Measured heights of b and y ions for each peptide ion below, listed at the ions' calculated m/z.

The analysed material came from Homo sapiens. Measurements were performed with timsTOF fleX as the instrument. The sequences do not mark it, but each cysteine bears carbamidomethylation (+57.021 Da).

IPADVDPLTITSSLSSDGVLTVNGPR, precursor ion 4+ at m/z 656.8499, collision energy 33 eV
708.356 15 b7
902.476 48 y18++
912.526 100 y9
922.488 43 b9
1027.553 51 y10
1035.572 39 b10

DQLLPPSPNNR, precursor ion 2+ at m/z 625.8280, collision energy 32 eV
684.342 22 y6
781.395 22 y7
894.479 84 y8
1007.563 95 y9
1076.537 100 b10

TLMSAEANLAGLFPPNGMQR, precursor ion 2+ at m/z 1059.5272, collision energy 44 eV
799.388 91 y7
818.371 32 b8
931.455 32 b9
946.456 73 y8
1002.492 35 b10
1059.514 100 b11
1059.540 77 y9
1116.562 14 y10
1187.599 31 y11

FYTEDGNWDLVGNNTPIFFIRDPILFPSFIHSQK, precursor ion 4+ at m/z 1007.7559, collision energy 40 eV
943.500 32 y8
1013.400 35 b8
1046.573 56 y17++
1090.568 48 y9
1103.115 100 y18++
1151.641 51 y19++
1203.652 31 y10
1344.719 78 y23++
1413.789 53 y12

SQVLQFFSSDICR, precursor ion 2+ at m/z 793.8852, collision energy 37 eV
737.325 3 y6
850.446 10 b7
884.393 13 y7
937.478 17 b8
1024.510 12 b9
1031.462 100 y8
1139.537 3 b10
1159.520 15 y9
1252.621 10 b11
1272.604 15 y10

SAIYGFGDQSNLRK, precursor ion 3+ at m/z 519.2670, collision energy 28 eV
811.362 100 b8
860.458 68 y7
917.480 19 y8
1064.548 77 y9
1121.570 58 y10

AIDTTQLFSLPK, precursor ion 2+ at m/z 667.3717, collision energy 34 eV
832.493 42 y7
933.540 56 y8
977.494 26 b9
1034.588 29 y9
1149.615 100 y10

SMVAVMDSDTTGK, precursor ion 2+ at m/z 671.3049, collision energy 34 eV
723.316 8 y7
854.356 31 y8
953.424 42 y9
1024.462 100 y10
1123.530 30 y11

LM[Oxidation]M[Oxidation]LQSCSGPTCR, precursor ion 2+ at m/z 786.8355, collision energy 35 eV
896.367 83 b7
924.366 26 y8
983.399 46 b8
1040.421 100 b9
1052.425 100 y9

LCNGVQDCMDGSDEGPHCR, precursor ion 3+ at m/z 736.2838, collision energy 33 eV
832.298 70 y14++
881.833 68 y15++
910.343 83 y16++
957.384 20 y8
967.365 100 y17++
1014.406 35 y9
1047.380 44 y18++
1129.433 89 y10